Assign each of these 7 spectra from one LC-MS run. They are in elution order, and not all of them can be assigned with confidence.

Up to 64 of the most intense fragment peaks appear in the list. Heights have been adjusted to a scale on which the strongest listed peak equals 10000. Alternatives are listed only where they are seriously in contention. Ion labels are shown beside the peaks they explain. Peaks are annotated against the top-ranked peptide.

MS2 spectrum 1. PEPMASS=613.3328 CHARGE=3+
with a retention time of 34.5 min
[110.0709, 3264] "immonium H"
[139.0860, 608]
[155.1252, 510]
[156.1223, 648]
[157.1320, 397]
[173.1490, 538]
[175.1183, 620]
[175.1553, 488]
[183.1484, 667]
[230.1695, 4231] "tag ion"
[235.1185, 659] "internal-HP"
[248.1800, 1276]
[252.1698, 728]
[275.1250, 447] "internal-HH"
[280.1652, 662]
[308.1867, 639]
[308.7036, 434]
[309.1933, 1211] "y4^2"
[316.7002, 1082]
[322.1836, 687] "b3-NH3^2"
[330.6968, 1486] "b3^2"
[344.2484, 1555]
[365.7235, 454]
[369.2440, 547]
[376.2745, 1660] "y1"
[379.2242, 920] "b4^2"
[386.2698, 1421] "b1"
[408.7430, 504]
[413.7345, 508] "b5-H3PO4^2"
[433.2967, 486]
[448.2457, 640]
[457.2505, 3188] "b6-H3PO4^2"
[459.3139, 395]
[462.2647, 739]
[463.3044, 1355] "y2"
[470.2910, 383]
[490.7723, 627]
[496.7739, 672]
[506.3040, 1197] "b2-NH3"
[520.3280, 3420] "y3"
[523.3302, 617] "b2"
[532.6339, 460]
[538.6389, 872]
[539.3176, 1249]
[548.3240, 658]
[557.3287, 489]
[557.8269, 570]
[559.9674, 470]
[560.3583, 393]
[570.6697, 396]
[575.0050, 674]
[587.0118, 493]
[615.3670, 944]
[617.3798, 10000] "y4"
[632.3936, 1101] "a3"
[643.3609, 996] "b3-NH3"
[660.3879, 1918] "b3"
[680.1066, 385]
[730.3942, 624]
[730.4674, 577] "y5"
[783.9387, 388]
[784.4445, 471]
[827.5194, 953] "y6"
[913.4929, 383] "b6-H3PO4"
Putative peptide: [TMT6plex]-RHHPS[Phospho]SPLPGSK[TMT6plex]
Estimated confidence: tentative, 60%
Alternative assignments: [TMT6plex]-RHHPSS[Phospho]PLPGSK[TMT6plex] (doubtful, 35%)
The peaks do not settle the modification site.

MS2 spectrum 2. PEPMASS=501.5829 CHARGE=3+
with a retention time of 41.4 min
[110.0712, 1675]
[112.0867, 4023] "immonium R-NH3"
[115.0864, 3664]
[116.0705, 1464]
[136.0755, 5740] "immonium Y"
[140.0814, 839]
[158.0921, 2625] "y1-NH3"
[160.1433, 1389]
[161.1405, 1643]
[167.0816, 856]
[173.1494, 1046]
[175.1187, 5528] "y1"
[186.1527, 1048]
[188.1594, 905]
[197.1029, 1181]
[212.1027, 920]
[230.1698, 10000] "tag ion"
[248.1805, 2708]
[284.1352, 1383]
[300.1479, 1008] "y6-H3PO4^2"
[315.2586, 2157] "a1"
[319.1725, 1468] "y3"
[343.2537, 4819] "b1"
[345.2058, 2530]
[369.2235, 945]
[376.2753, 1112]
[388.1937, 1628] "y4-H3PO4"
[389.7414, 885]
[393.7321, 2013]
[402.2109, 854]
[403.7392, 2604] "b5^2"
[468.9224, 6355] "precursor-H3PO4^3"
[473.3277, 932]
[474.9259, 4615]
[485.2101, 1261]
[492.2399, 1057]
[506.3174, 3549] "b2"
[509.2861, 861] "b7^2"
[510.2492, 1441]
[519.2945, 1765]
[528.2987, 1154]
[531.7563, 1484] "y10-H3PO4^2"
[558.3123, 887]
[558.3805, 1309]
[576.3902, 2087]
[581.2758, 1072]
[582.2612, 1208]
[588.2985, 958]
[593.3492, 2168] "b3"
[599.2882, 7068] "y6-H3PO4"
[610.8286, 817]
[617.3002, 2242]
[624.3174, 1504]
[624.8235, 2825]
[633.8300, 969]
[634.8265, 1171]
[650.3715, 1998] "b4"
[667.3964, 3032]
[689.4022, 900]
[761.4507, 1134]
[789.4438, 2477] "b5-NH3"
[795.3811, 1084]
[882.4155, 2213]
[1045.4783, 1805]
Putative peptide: [TMT6plex]-LYSGRPNS[Phospho]GSR
Estimated confidence: fairly confident, 90%
Alternative assignments: [TMT6plex]-LYSGRPNSGS[Phospho]R (doubtful, 10%)
The peaks do not settle the modification site.
Error: +1.8 ppm; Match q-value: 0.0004

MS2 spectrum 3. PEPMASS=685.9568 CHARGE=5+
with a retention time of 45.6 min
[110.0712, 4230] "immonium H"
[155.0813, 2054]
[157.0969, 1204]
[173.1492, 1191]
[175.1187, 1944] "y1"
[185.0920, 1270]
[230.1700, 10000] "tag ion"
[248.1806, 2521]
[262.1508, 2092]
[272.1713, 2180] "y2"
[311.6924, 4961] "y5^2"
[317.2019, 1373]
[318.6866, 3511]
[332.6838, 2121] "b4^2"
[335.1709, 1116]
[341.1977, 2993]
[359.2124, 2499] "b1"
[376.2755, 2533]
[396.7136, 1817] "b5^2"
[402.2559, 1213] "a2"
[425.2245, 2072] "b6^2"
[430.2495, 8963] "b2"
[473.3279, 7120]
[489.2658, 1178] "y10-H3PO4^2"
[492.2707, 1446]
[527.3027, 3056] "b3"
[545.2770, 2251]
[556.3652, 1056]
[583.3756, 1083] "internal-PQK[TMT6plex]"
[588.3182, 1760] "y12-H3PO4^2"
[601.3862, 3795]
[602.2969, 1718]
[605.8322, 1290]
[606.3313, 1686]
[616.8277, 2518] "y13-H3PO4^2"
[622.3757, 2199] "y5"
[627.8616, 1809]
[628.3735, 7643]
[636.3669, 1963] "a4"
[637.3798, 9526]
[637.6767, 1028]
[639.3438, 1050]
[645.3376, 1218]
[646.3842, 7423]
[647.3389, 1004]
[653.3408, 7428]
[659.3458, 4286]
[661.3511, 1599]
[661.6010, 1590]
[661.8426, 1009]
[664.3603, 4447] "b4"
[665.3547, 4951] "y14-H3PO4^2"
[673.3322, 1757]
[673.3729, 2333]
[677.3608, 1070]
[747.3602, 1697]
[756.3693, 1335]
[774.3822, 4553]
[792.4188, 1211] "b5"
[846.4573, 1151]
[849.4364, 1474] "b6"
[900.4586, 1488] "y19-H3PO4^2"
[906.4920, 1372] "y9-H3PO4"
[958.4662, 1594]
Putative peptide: [TMT6plex]-EAPHQGPPQK[TMT6plex]PSQSAPGPTASAGS[Phospho]PPRPR
Estimated confidence: fairly confident, 85%
Alternative assignments: [TMT6plex]-EAPHQGPPQK[TMT6plex]PSQSAPGPTAS[Phospho]AGSPPRPR (doubtful, 15%)
The peaks do not settle the modification site.
Error: +2.0 ppm

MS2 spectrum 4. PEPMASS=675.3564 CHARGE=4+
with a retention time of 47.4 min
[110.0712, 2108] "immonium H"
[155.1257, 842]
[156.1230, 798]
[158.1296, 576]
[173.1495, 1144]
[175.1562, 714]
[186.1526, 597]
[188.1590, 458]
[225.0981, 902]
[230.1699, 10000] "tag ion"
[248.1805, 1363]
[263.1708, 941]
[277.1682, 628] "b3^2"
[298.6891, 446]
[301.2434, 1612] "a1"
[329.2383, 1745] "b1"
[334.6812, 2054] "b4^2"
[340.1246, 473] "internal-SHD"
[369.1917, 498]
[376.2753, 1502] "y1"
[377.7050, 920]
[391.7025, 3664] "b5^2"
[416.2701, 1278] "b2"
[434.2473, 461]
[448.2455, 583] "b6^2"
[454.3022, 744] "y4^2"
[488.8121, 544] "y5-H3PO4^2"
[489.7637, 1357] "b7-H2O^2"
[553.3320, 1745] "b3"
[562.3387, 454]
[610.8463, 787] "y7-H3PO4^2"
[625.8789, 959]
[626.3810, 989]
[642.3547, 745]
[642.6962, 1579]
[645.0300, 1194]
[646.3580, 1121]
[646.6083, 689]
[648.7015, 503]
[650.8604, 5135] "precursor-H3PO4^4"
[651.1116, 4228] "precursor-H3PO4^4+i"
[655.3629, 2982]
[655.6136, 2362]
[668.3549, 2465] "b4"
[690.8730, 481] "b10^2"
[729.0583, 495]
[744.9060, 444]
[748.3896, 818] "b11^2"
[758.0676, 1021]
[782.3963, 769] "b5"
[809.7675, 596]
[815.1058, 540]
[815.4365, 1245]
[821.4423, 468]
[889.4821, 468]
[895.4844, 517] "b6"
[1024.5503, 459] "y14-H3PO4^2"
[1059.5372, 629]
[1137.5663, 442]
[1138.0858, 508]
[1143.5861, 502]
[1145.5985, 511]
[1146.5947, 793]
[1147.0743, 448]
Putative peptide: [TMT6plex]-VSHDNLTVERDES[Phospho]SSK[TMT6plex]K[TMT6plex]
Estimated confidence: leaning, 65%
Alternative assignments: [TMT6plex]-VSHDNLTVERDESS[Phospho]SK[TMT6plex]K[TMT6plex] (doubtful, 20%); [TMT6plex]-VSHDNLTVERDESSS[Phospho]K[TMT6plex]K[TMT6plex] (doubtful, 10%)
The peaks do not settle the modification site.

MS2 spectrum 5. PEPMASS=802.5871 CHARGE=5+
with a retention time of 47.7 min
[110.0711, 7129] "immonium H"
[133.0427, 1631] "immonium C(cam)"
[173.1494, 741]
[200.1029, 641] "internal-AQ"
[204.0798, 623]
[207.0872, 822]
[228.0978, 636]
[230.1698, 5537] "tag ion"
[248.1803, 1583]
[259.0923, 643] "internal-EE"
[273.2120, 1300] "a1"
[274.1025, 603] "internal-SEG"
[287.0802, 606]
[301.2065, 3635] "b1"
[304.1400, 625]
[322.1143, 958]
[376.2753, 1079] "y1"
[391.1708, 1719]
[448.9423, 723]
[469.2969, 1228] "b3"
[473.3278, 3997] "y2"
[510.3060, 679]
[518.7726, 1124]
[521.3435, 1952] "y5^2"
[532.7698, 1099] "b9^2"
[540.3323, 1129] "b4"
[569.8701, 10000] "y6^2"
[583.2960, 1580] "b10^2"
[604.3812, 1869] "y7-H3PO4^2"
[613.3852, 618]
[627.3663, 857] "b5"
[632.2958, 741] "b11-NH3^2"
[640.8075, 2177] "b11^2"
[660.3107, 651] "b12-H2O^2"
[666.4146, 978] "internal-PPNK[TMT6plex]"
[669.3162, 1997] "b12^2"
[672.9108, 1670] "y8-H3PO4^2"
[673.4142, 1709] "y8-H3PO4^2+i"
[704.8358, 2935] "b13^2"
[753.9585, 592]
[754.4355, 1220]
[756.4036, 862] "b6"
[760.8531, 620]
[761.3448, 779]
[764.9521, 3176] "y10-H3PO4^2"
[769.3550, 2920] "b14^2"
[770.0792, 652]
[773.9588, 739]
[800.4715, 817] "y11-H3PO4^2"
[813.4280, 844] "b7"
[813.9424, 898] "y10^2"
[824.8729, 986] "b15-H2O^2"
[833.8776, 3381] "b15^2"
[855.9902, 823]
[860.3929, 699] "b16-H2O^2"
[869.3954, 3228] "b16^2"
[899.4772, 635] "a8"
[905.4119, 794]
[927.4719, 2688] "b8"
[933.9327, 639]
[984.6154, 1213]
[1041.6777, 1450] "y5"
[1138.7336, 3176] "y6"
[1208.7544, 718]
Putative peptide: [TMT6plex]-APAASEGNHTDGAEEAAGSC[Carbamidomethyl]AQAPSHS[Phospho]PPNK[TMT6plex]PK[TMT6plex]
Estimated confidence: fairly confident, 95%
Alternative assignments: none close
Error: -1.3 ppm

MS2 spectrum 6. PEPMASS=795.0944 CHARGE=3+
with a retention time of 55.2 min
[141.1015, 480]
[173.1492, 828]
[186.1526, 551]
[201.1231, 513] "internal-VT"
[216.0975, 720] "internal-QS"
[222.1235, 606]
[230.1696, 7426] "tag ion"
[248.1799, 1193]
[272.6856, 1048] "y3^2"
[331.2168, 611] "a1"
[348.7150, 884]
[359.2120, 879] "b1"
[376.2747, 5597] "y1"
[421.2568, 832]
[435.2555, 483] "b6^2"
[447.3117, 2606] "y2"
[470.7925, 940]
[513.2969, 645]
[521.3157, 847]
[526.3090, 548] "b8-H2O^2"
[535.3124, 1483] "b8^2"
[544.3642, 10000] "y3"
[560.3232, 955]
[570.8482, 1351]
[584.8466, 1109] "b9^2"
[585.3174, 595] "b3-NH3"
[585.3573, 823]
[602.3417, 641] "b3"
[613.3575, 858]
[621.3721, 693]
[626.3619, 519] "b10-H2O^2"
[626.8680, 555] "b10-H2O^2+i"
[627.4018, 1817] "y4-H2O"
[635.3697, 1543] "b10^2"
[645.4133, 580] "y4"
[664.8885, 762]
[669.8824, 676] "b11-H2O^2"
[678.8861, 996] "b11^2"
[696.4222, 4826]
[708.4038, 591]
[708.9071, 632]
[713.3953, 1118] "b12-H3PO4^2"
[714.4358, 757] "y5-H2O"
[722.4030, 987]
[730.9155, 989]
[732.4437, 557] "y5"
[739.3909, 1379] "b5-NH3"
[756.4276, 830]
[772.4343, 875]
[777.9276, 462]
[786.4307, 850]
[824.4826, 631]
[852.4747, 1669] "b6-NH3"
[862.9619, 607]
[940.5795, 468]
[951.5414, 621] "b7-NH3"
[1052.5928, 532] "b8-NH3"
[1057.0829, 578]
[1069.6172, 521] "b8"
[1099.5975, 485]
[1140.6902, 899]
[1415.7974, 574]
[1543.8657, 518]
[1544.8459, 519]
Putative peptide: [TMT6plex]-ESRPGLVTVTSS[Phospho]QSTPAK[TMT6plex]
Estimated confidence: doubtful, 25%
Alternative assignments: [TMT6plex]-ESRPGLVTVTSSQST[Phospho]PAK[TMT6plex] (doubtful, 25%); [TMT6plex]-ESRPGLVTVTSSQS[Phospho]TPAK[TMT6plex] (doubtful, 25%); [TMT6plex]-ESRPGLVTVTS[Phospho]SQSTPAK[TMT6plex] (doubtful, 20%)
The peaks do not settle the modification site.

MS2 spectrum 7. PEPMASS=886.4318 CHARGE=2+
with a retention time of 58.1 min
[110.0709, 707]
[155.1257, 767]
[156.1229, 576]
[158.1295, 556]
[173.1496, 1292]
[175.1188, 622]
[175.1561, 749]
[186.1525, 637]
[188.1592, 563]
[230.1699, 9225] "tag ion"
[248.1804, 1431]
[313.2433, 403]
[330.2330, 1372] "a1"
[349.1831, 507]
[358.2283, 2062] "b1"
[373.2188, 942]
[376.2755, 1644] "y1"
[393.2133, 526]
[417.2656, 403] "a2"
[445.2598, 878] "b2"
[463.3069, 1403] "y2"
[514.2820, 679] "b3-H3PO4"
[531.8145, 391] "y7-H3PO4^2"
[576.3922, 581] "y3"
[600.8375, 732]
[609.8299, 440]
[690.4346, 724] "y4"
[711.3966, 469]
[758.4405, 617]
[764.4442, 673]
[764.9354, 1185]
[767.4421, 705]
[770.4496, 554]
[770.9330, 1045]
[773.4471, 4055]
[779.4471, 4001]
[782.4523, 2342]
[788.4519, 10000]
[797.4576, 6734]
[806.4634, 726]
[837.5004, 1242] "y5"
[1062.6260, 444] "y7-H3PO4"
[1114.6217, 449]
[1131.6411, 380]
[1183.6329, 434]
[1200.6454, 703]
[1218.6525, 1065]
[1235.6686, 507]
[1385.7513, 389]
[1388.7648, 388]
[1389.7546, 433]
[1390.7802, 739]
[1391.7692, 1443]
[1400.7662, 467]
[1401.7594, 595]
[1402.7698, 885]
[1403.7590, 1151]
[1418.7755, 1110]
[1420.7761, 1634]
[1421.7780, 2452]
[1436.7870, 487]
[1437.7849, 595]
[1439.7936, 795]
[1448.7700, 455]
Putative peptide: [TMT6plex]-QSS[Phospho]S[Phospho]RFNLSK[TMT6plex]
Estimated confidence: fairly confident, 90%
Alternative assignments: none close
Error: +1.0 ppm; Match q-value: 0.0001

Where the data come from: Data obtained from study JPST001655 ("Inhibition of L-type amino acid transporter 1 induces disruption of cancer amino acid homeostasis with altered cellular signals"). Source organism: Homo sapiens. Tryptic phosphopeptides enriched by Fe(III)-IMAC, TMT 10-plex labeled, mixed, high pH C18 fractionated; nano LC-MS/MS on Q Exactive, MS2-based TMT quantitation. Experimental condition: material: biliary tract cancer cells; strain: KKU-100; time: 15 min; extract: Fe(III)-IMAC phosphopeptide enrichment. Proteins were subjected to digestion with trypsin. Mass spectrometer used: Q Exactive.